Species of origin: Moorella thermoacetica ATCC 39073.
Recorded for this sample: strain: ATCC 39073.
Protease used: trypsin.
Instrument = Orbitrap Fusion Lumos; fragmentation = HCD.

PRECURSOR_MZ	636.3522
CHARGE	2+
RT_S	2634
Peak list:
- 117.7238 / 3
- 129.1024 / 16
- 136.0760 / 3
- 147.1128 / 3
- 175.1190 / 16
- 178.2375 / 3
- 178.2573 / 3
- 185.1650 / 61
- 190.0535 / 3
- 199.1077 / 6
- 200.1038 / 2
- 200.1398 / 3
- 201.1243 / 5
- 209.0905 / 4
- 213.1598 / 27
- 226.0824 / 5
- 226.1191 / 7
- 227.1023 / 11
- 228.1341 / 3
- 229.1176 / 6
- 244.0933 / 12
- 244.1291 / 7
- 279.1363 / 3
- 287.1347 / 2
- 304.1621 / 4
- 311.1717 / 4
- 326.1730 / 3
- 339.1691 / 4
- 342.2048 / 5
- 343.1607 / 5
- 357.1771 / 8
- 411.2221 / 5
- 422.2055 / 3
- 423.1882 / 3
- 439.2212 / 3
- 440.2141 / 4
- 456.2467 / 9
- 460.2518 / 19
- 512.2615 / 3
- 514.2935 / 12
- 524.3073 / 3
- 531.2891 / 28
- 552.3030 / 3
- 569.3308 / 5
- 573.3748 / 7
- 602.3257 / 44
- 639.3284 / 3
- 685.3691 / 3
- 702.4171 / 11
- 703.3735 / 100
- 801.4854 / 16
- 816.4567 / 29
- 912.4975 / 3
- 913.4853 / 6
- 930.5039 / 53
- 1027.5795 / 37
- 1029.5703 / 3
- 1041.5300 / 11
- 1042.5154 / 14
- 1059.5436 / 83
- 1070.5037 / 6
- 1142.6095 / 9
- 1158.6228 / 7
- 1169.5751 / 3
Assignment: LVENLTAAGVER (0.99)
PTMs: none
Theoretical neutral mass: 1270.6881 Da
Precursor error: +1.4 ppm
Bonds covered: 10 of 11
Residues the ladder does not order: G9-V10
Annotated peaks: 175.1190 = y1, 304.1621 = y2, 460.2518 = y4, 531.2891 = y5, 602.3257 = y6, 703.3735 = y7, 816.4567 = y8, 930.5039 = y9, 1059.5436 = y10, 1158.6228 = y11, 213.1598 = b2, 342.2048 = b3, 456.2467 = b4, 569.3308 = b5, 287.1347 = y2-NH3, 685.3691 = y7-H2O, 912.4975 = y9-H2O, 1041.5300 = y10-H2O, 1042.5154 = y10-NH3, 439.2212 = b4-NH3, 552.3030 = b5-NH3, 185.1650 = a2, 200.1038 = internal AAG, 200.1398 = internal NL-CO, 201.1243 = internal VE-CO, 226.0824 = internal EN-H2O, 228.1341 = internal NL, 229.1176 = internal VE, 244.0933 = internal EN, 339.1691 = internal ENL-H2O, 343.1607 = internal VEN, 357.1771 = internal ENL
Probable co-eluting peptide: KDPEVEALITR/2 at m/z 635.85, with 244.1291 = b2, 573.3748 = y5, 702.4171 = y6, 801.4854 = y7, 1027.5795 = y9, 1142.6095 = y10